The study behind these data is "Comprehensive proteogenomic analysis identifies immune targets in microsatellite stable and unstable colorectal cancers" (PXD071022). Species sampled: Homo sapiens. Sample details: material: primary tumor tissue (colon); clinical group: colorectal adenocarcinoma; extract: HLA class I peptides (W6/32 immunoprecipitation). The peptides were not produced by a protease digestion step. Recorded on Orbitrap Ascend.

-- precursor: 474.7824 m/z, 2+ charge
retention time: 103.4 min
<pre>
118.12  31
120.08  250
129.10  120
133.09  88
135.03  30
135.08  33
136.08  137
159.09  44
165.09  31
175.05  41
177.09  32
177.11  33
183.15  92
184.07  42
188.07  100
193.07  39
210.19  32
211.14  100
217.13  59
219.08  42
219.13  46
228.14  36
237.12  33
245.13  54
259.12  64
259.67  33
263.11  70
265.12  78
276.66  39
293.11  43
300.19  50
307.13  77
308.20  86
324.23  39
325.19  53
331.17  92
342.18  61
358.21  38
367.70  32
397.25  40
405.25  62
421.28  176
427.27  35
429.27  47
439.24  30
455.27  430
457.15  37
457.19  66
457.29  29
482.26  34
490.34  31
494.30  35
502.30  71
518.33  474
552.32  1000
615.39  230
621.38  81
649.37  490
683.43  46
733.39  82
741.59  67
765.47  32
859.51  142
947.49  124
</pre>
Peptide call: FPLPPPPLA - more likely than not, 80% / LPFPPPPAL - less likely, 10% / PFLPPPPLA - less likely, 5%
Precursor neutral mass: 947.550 Da
Annotated peaks, taking the likeliest candidate:
mz,ion
552.32,b5
649.37,b6
455.27,b4
120.08,Imm-F
859.51,b8
211.14,PL internal
183.15,PL-CO internal
308.20,PLP internal
621.38,a6
502.30,PLPPP internal
405.25,PLPP internal
217.13,a2
245.13,b2
300.19,y3
397.25,y4
358.21,b3
427.27,a4
494.30,y5